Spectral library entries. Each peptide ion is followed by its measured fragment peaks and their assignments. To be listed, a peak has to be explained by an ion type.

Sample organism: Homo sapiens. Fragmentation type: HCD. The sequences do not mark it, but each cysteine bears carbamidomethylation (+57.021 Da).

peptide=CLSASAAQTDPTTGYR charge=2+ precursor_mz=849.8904
(131.082 272) (int(SA-CO))
(133.043 1463) (a1)
(136.076 254) (imm(Y))
(159.076 445) (int(SA))
(175.119 793) (y1)
(246.127 5331) (a2)
(274.122 1634) (b2)
(343.143 1461) (b3-H2O)
(361.153 1481) (b3)
(395.204 465) (y3)
(414.180 434) (b4-H2O)
(496.252 299) (y4)
(676.340 413) (y6-H2O)
(677.329 658) (y6-NH3)
(694.351 9999) (y6)
(809.380 453) (y7)
(910.427 772) (y8)
(1021.463 340) (y9-NH3)
(1038.484 820) (y9)
(1109.522 1360) (y10)
(1180.559 868) (y11)
(1267.591 987) (y12)
(1338.629 398) (y13)
(1425.661 707) (y14)
Probability correct: 99%

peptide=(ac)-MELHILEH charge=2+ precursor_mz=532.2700
(110.072 8881) (imm(H))
(146.063 3725) (a1)
(156.077 9999) (y1)
(174.058 4421) (b1)
(223.155 1099) (int(LH-CO))
(251.149 2539) (int(LH))
(267.108 2355) (y2-H2O)
(285.119 995) (y2)
(303.101 3269) (b2)
(324.676 2424) (y5 2+)
(364.234 779) (int(LHI))
(380.192 1273) (y3-H2O)
(398.201 2583) (y3)
(436.737 1380) (y7-H2O 2+)
(493.277 2839) (y4-H2O)
(511.284 3073) (y4)
(525.249 682) (a4)
(553.242 4689) (b4)
(648.346 4133) (y5)
(666.324 2668) (b5)
(761.423 794) (y6)
(779.404 852) (b6)
(908.452 745) (b7)
Probability correct: 90%